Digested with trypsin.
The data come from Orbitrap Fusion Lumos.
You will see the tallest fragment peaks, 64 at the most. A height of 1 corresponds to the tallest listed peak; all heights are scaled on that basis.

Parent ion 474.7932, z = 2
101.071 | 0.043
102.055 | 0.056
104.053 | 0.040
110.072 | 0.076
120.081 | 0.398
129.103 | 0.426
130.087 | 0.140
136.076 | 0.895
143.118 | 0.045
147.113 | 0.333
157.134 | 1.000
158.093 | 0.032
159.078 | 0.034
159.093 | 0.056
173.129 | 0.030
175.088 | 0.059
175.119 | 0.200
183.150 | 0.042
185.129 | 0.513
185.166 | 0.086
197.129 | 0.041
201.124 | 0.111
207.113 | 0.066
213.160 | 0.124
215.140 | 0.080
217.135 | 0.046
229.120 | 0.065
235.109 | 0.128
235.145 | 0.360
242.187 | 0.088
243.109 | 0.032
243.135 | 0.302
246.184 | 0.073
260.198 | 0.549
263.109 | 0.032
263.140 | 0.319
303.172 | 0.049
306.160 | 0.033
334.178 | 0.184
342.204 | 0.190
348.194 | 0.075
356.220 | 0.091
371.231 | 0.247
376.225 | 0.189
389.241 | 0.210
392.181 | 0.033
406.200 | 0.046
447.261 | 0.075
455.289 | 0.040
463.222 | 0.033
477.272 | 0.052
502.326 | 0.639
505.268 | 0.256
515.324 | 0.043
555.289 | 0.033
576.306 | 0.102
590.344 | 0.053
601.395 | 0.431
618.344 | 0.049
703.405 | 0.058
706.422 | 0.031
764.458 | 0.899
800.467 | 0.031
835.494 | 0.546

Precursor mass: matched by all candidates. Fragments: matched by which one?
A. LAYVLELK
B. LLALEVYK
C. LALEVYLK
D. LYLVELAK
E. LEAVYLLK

Choice A, LAYVLELK.

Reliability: high, 99%
Explained peaks: 102.06 imm(E), 129.10 y1-H2O, 130.09 y1-NH3, 136.08 imm(Y), 147.11 y1, 157.13 a2, 185.13 b2, 185.17 VL-CO internal, 207.11 AY-CO internal, 213.16 VL internal, 215.14 LE-CO internal, 235.11 AY internal, 235.15 YV-CO internal, 242.19 y2-H2O, 243.14 LE internal, 260.20 y2, 263.14 YV internal, 334.18 AYV internal, 342.20 VLE internal, 348.19 b3, 356.22 LEL internal, 371.23 y3-H2O, 376.23 YVL internal, 389.24 y3, 447.26 b4, 455.29 VLEL internal, 502.33 y4, 505.27 YVLE internal, 601.40 y5, 764.46 y6, 835.49 y7